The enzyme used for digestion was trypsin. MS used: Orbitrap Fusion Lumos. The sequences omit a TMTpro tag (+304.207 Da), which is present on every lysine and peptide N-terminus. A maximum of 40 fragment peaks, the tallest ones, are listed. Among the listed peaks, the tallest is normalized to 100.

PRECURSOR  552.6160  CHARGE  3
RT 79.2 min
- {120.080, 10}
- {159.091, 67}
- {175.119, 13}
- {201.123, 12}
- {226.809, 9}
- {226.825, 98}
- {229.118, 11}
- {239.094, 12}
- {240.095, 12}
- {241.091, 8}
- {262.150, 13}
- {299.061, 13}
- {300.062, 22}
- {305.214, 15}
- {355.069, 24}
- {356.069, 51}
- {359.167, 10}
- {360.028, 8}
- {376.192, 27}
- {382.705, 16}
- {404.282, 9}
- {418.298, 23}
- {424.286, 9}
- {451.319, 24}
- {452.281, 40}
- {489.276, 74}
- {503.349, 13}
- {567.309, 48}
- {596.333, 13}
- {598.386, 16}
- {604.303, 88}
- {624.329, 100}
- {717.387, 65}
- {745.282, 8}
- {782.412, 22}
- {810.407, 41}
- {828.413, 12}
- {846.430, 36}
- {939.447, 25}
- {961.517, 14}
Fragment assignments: [(120.08, "imm. F"), (159.09, "imm. W"), (175.12, "y1"), (201.12, "LD-CO internal"), (229.12, "LD internal"), (262.15, "y2"), (305.21, "intact tag"), (359.17, "y3-NH3"), (376.19, "y3"), (424.29, "a1"), (452.28, "b1"), (489.28, "y4"), (567.31, "b2"), (596.33, "a3"), (604.30, "y5"), (624.33, "b3"), (717.39, "y6"), (782.41, "a4"), (810.41, "b4"), (828.41, "y7-H2O"), (846.43, "y7"), (939.45, "b5")]
What it could be:
1) FN[+0.9840]GWELDINSR: near certain, 99%
Modified residues: deamidation on N2
Molecular formula: C68[13C]7H111N17[15N]2O23
Error: -0.8 ppm
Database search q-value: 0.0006
Residues the ladder does not order: none